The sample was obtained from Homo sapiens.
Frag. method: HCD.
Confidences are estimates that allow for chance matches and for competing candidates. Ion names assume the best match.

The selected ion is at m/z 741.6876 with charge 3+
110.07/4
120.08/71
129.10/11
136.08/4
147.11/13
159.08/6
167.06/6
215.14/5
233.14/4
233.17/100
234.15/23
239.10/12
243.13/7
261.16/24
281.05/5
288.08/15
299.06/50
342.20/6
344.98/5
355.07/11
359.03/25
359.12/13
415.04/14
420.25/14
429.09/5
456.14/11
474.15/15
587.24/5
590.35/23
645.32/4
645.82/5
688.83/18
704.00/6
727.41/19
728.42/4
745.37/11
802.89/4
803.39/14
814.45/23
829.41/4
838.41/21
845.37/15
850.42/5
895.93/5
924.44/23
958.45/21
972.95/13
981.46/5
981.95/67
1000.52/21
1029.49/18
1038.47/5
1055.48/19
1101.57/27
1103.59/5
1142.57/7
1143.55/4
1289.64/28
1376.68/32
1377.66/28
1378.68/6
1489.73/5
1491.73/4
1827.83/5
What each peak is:
m/z 110.07: imm. H
m/z 120.08: imm. F
m/z 129.10: y1-H2O
m/z 147.11: y1
m/z 233.17: a2
m/z 234.15: y2
m/z 261.16: b2
m/z 288.08: int N(+0.98)GD
m/z 359.12: int N(+0.98)GDA
m/z 420.25: y4
m/z 590.35: y6
m/z 645.32: y12 2+
m/z 645.82: y12 2+ M+1
m/z 688.83: y13 2+
m/z 704.00: y20 3+
m/z 727.41: y7
m/z 745.37: y14 2+
m/z 802.89: y15 2+
m/z 814.45: y8
m/z 829.41: y16-H2O 2+
m/z 838.41: y16 2+
m/z 895.93: y17 2+
m/z 924.44: y18 2+
m/z 972.95: y19-H2O 2+
m/z 981.95: y19 2+
m/z 1000.52: y9
m/z 1055.48: y20 2+
m/z 1101.57: y10
m/z 1289.64: y12
m/z 1376.68: y13
m/z 1489.73: y14
Possible identities:
#1 IFN(+0.98)GDADLSGMTWSHGLSVSK (confident)
Modified residues: deamidation on N3
Precursor error: +4.3 ppm
Intensity explained: 66%
From protein: Serpin B4 (SERPINB4, P48594)
Position in protein: 307-327
Species: Homo sapiens
Residues the ladder does not order: G10-M11, G16-L17, S18-V19